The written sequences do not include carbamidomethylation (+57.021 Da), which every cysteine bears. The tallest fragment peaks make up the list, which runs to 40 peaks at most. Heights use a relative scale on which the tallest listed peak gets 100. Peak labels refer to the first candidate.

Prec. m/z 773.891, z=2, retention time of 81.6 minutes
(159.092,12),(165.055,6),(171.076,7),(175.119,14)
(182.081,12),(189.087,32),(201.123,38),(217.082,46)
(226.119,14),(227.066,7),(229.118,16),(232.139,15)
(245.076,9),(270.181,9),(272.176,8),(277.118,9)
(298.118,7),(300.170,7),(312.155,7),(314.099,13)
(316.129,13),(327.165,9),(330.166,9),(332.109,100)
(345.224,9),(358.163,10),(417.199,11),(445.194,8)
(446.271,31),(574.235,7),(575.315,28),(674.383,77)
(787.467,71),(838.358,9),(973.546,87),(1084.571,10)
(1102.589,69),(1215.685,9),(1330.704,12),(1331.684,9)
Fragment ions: y(1) (175.119) | y(2) (232.139) | y(3) (345.224) | y(4) (446.271) | y(5) (575.315) | y(6) (674.383) | y(7) (787.467) | y(8) (973.546) | y(9) (1102.589) | y(11) (1330.704) | b(2) (217.082) | b(3) (332.109) | b(4) (445.194) | b(5) (574.235) | y(9)-H2O (1084.571) | b(3)-H2O (314.099) | a(2) (189.087) | a(4) (417.199) | int(DI-CO) (201.123) | int(ED-H2O) (227.066) | int(DI) (229.118) | int(ED) (245.076) | int(WI-CO) (272.176) | int(EW-H2O) (298.118) | int(WI) (300.170) | int(VET-H2O) (312.155) | int(EW) (316.129) | int(VET) (330.166) | int(EDI) (358.163) | immonium W (159.092)
Best hit: SEDIEWIVETIGR (confidence 0.99)
PTMs: none
Bonds covered: 11 of 12
From protein: Aminotransferase YodT (MMYC01_200099, A0A150ASM3)
Protein positions: 448-460
Observed mass: 1545.767 Da

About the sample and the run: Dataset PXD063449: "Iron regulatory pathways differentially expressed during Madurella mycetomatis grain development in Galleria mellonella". This sample is of Madurella mycetomatis origin. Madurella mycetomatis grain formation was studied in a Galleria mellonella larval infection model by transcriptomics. Sample details: strain: MM55; material: mycelia; treatment: iron limitation; time: 7 days; medium: iron-deplete yeast nitrogen base with glucose and glutamine, pH 6.5; extract: SDS lysate, FASP tryptic digest. The peptides come from proteins digested with trypsin. For these measurements the instrument was Q Exactive and fragmentation was done by HCD.